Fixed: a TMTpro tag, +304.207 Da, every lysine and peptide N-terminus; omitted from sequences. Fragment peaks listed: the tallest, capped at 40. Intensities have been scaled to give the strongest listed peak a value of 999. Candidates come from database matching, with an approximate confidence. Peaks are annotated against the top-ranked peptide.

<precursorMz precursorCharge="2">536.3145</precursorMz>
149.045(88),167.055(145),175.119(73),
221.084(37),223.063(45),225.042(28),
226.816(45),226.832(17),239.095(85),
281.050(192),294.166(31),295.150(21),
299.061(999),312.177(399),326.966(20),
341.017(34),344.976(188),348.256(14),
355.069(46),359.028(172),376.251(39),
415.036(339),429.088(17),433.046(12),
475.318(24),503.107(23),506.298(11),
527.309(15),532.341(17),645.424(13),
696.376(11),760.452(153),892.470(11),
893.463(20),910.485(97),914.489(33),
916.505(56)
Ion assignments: 175.12 y1, 312.18 y2, 696.38 y6, 376.25 b1, 475.32 b2, 532.34 b3, 645.42 b4, 760.45 b5, 294.17 y2-H2O, 295.15 y2-NH3, 348.26 a1, 527.31 precursor-H2O++
Candidate: AVGLDHR (prob. 99%)
Chemical formula: C40[13C]7H79N13[15N]2O13
Bonds covered: 6 of 6
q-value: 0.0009

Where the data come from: Proteins were digested with trypsin. The data come from Orbitrap Fusion Lumos.